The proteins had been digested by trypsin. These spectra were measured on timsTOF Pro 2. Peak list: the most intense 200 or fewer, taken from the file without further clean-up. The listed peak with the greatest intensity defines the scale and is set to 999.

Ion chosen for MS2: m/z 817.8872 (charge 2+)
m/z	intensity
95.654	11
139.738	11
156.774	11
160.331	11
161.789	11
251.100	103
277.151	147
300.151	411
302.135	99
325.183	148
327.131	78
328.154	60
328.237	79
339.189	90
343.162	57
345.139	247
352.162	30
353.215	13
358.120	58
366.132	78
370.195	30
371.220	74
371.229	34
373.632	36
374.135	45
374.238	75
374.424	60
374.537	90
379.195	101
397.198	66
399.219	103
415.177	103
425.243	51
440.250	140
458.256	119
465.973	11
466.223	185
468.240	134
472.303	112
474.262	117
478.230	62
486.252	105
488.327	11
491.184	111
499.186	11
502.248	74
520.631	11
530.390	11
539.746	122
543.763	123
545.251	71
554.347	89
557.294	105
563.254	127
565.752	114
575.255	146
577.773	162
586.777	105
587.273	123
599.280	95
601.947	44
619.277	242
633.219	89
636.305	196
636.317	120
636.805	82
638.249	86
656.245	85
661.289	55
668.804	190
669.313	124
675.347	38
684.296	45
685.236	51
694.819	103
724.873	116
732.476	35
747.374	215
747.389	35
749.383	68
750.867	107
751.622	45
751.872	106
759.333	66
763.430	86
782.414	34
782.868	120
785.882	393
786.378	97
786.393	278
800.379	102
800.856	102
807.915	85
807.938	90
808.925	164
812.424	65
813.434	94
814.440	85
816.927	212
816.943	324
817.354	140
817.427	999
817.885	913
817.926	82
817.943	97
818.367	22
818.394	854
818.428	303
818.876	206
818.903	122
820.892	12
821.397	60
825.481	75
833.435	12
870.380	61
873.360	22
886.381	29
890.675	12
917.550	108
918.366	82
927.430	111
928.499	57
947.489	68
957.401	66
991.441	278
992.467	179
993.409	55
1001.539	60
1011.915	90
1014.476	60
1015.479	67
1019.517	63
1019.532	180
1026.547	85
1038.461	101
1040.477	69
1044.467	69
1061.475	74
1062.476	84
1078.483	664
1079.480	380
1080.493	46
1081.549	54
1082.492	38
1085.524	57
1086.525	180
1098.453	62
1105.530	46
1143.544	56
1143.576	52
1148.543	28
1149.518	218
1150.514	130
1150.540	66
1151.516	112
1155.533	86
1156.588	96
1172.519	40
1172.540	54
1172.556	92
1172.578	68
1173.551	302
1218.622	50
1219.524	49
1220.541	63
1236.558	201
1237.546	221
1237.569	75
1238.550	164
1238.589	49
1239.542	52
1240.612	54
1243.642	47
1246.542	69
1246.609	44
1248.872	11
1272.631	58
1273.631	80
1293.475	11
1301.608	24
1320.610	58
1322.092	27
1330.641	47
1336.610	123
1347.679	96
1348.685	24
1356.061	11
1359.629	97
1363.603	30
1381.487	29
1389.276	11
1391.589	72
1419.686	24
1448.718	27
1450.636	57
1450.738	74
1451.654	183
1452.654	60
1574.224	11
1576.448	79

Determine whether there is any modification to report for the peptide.
Yes, it carries oxidation on M11.

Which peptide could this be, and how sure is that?
1. ALDVSASDEEM[Oxidation]ARPK: confident

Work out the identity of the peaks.
y6 (747.374); y8 (991.441); y9 (1078.483); y9(2+) (539.746); y10 (1149.518); y10(2+) (575.255); y11 (1236.558); y13 (1450.636); b3 (300.151); b4 (399.219); b5 (486.252); b6 (557.294); b8 (759.333); b13 (1391.589); y7-64 (812.424); y9-64 (1014.476); y9-17 (1061.475); y11-64 (1172.540); y11-17 (1219.524); b5-18 (468.240); b9-18 (870.380); a5 (458.256); a13 (1363.603); prec-64(2+) (785.882); prec(2+) (817.885); prec-64(2+)+i (786.378); y9-64+i (1015.479); y9-17+i (1062.476); y9+i (1079.480); y9+2i (1080.493); y10+i (1150.514); y10+2i (1151.516); y11+i (1237.569)
Looks chimeric with: ALTSELANARDESKK (2+, m/z 816.93): b5 (502.248); y7 (833.435); y8 (947.489); y12 (1347.679); y13 (1448.718)